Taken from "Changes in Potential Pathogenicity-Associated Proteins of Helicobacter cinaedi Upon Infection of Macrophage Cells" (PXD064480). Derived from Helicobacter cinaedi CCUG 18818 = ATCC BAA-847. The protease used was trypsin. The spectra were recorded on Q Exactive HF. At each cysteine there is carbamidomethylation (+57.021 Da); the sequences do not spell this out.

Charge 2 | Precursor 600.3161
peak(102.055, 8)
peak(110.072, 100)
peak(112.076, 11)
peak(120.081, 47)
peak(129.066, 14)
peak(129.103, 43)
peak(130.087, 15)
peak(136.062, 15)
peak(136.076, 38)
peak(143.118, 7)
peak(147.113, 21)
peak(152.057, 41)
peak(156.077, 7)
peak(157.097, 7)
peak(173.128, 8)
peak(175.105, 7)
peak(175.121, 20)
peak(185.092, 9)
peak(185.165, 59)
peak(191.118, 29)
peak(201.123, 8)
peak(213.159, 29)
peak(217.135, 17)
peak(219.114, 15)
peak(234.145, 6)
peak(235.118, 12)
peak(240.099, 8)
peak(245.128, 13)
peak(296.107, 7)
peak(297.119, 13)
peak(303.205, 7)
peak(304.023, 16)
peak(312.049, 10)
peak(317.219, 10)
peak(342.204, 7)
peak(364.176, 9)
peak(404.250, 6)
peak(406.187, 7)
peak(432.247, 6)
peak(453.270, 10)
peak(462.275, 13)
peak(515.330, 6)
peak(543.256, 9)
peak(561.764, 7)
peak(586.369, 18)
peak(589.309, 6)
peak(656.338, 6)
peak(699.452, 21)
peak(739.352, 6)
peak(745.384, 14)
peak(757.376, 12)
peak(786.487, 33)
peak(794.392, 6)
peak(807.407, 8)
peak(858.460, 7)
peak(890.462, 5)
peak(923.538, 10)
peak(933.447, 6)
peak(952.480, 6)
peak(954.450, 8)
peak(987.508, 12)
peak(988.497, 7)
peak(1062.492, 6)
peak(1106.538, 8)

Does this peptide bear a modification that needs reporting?
Yes. To report: oxidation on M2.

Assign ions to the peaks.
mz,ion
175.121,y1
515.330,y4
586.369,y5
699.452,y6
786.487,y7
923.538,y8
462.275,y8++
453.270,y8-H2O++
102.055,a1
110.072,immonium H

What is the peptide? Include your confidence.
EM[Oxidation]HSLANLLR
How sure: 0.99

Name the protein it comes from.
Replicative DNA helicase (dnaB, A0AAI8MMQ0), residues 104 to 113.